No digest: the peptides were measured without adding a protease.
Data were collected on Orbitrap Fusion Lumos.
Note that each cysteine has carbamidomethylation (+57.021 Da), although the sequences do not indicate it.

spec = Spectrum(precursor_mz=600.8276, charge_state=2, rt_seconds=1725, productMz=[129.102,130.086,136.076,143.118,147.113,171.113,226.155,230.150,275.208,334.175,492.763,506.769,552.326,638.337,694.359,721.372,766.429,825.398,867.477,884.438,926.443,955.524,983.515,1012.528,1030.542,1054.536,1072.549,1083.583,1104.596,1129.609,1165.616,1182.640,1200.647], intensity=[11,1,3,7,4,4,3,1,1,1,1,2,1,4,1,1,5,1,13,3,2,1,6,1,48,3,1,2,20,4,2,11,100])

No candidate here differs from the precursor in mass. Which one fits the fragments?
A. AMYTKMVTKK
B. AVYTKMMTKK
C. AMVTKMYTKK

It is B, AVYTKMMTKK. A count of matched b and y ions gives 6 for A, 13 for B and 6 for C.

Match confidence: 99%
Fragment assignments:
y1-H2O	129.102
y1-NH3	130.086
Y immonium	136.076
a2	143.118
y1	147.113
b2	171.113
y2	275.208
b3	334.175
y8-H2O++	506.769
y5	638.337
b6	694.359
y6	766.429
b7	825.398
y7	867.477
b8	926.443
y8-H2O	1012.528
y8	1030.542
b9	1054.536
y9	1129.609
precursor	1200.647